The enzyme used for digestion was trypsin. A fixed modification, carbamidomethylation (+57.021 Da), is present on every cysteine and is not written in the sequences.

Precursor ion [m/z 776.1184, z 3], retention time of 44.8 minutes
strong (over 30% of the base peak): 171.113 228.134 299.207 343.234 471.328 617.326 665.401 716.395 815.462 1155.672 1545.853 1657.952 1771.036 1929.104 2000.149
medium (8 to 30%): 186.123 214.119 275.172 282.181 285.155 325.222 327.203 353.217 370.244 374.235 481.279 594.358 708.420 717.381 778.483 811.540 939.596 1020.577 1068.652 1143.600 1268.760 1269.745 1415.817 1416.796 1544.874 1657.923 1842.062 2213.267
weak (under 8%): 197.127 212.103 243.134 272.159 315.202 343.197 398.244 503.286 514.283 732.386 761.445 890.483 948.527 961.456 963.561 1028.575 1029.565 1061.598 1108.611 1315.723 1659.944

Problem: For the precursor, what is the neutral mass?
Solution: In daltons, 2325.333, from (m/z − 1.00728) × 3.

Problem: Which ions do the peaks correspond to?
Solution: 343.234 [y(3)] | 471.328 [y(4)] | 811.540 [y(7)] | 939.596 [y(8)] | 1068.652 [y(9)] | 1155.672 [y(10)] | 1268.760 [y(11)] | 1415.817 [y(12)] | 708.420 [y(12)^2+] | 1544.874 [y(13)] | 1657.952 [y(14)] | 1771.036 [y(15)] | 1842.062 [y(16)] | 1929.104 [y(17)] | 2000.149 [y(18)] | 2213.267 [y(21)] | 171.113 [b(2)] | 228.134 [b(3)] | 327.203 [b(4)] | 398.244 [b(5)] | 325.222 [y(3)-H2O] | 299.207 [a(4)] | 370.244 [a(5)] | 197.127 [internal PV] | 214.119 [internal GGV] | 243.134 [internal LE] | 272.159 [internal SAI] | 285.155 [internal GGVA] | 343.197 [internal ASAI]

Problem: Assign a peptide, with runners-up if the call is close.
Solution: LGGVASAILEFLSEQNILKPVK, probability 99%
Further peaks fit a co-eluting peptide: APLAQIAINAGYDGGVVVNEVQK (3+, m/z 776.09): 275.172 [y(2)] | 282.181 [b(3)] | 353.217 [b(4)] | 481.279 [b(5)] | 503.286 [y(4)] | 594.358 [b(6)] | 617.326 [y(5)] | 665.401 [b(7)] | 716.395 [y(6)] | 778.483 [b(8)] | 815.462 [y(7)] | 963.561 [b(10)] | 1020.577 [b(11)] | 1028.575 [y(10)] | 1143.600 [y(11)]